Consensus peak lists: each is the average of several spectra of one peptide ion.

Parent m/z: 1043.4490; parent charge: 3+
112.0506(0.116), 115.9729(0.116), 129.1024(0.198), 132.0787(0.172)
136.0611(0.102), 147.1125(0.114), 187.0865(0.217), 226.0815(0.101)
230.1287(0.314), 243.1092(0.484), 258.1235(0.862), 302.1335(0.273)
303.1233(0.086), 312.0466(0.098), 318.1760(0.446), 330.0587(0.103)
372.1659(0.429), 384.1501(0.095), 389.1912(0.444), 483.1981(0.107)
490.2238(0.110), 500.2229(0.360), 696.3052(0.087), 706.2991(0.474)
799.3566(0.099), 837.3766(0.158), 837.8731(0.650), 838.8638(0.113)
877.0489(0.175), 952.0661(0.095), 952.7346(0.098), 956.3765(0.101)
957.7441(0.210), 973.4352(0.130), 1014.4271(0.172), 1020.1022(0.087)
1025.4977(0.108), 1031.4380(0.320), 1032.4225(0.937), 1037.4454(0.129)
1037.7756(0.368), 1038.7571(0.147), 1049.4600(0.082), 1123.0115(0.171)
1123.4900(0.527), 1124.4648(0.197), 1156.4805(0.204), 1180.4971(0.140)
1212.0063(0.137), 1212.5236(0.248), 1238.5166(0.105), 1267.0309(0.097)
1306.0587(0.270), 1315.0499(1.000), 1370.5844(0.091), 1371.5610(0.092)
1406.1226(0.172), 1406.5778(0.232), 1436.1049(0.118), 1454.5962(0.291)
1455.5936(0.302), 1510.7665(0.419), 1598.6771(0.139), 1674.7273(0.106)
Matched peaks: y1 +K (147.1125), y3 +GN (318.1760), y5 +GN[Deamidated] (490.2238), y7 +SE (706.2991), y11 (1032.4225), y15²⁺ (696.3052), y17 +PW (1674.7273), y17²⁺ (837.8731), y19²⁺ +RD (973.4352), y22²⁺ +GQD (1123.4900), y23²⁺ +N (1180.4971), y26²⁺ +PGN[Deamidated] (1315.0499), y28²⁺ +NQ (1436.1049), y28³⁺ (957.7441), b2 +AW (258.1235), b3 +N (372.1659), b4 +Q (500.2229), b13 (1454.5962), b23²⁺ (1212.0063), y1-H2O (129.1024), y11-H2O (1014.4271), y26-H2O²⁺ (1306.0587), y27-NH3²⁺ (1370.5844), b4-NH3 (483.1981), a2 (230.1287), p-H2O³⁺ (1037.4454), p-NH3³⁺ (1037.7756), int(NQ) (243.1092), int(PGN[Deamidated]N) (384.1501), b23²⁺+i (1212.5236), b13+i (1455.5936)
Assignment: AWNQPGN[Deamidated]NGQDRDPWGSSKPGGN[Deamidated]SEGN[Deamidated]GNK
Certainty: 45%
Lower-ranked matches: AWNQPGNN[Deamidated]GQDRDPWGSSKPGGN[Deamidated]SEGN[Deamidated]GNK, 40%
Localization is not certain.
Protein: Modulator of FtsH protease HflK (hflK, P0ABC7); Species: Escherichia coli

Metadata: The biological source of the sample is Escherichia coli. Fragmentation was carried out by HCD.